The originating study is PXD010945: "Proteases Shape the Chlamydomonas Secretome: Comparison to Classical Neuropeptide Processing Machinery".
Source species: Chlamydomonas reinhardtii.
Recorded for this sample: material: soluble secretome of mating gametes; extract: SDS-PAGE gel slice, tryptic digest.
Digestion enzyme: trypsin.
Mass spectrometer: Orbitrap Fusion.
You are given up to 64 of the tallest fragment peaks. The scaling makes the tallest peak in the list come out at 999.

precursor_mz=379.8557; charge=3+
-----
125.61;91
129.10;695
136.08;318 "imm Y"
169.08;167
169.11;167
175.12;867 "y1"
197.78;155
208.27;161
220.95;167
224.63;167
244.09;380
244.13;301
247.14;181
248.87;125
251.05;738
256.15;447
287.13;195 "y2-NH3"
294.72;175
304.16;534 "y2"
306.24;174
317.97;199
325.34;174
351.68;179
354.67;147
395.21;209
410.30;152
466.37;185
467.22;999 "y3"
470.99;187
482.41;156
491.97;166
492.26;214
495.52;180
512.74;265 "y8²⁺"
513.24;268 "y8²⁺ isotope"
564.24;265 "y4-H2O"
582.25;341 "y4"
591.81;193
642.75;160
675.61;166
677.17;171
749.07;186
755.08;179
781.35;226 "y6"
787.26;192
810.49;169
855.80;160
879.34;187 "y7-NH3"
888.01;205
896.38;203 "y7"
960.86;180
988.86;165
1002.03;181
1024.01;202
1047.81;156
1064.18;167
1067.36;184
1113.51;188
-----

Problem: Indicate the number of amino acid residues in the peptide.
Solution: Residue count: 9.

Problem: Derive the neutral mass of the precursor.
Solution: The expression (m/z − 1.00728) × 3 evaluates to 1136.545 Da.

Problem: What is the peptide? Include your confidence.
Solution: LKDQADYER, 99%

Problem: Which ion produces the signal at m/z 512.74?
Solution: m/z 512.74 is due to y8²⁺, that is, the last 8 residues (KDQADYER), charge 2+.